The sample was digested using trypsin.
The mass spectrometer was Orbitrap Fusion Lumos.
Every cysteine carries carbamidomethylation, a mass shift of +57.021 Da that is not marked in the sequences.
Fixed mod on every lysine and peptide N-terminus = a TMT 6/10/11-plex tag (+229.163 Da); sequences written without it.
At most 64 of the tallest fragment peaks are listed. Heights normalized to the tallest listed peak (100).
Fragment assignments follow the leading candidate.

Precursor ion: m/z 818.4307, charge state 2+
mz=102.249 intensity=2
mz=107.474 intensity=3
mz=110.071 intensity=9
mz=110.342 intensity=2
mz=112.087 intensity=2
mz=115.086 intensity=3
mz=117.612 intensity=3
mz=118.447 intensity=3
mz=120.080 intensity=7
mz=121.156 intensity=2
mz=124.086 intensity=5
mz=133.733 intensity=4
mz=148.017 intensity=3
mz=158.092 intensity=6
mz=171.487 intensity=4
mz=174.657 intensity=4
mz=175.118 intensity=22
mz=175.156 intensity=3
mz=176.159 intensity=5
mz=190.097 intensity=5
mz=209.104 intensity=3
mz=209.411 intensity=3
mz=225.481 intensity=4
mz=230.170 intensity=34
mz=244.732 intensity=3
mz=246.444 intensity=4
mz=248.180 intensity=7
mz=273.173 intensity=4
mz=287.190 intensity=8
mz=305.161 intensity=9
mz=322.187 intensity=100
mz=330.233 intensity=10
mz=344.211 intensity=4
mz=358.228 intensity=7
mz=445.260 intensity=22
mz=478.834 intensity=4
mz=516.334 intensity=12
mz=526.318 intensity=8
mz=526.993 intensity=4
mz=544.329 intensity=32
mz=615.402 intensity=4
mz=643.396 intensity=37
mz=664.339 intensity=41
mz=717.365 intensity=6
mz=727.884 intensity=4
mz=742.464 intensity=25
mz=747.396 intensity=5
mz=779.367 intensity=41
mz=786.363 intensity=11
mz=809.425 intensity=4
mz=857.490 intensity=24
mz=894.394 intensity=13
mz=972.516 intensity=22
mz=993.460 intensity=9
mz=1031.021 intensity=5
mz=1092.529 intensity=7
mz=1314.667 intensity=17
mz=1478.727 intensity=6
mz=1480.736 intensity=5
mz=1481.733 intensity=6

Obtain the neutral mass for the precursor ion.
Multiplying (m/z − 1.00728) by 2 gives a neutral mass of 1634.847 Da.

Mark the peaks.
112.087 (Imm-R-NH3); 120.080 (Imm-F); 158.092 (y1-NH3); 175.118 (y1); 230.170 (tag ion); 287.190 (b1); 305.161 (y2-NH3); 322.187 (y2); 330.233 (a2); 358.228 (b2); 445.260 (b3); 516.334 (a4); 526.318 (b4-H2O); 544.329 (b4); 615.402 (a5); 643.396 (b5); 664.339 (y6); 742.464 (b6); 779.367 (y7); 809.425 (precursor-H2O 2+); 857.490 (b7); 894.394 (y8); 972.516 (b8); 993.460 (y9); 1092.529 (y10); 1314.667 (b12)

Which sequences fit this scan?
GASVVVN(deam)DLGGDFR
Confidence in the match: 0.99

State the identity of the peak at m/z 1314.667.
m/z 1314.667, ion b12, the first 12 residues (GASVVVNDLGGD), charge 1+.

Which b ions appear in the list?
b1, b2, b3, b4, b5, b6, b7, b8 and b12.

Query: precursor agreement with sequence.
Referenced to the computed m/z of 818.4306, the error is +0.1 ppm.

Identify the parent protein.
Ketoreductase domain-containing protein (HSD17B4, A0ABI7YHU8), residues 33 to 46.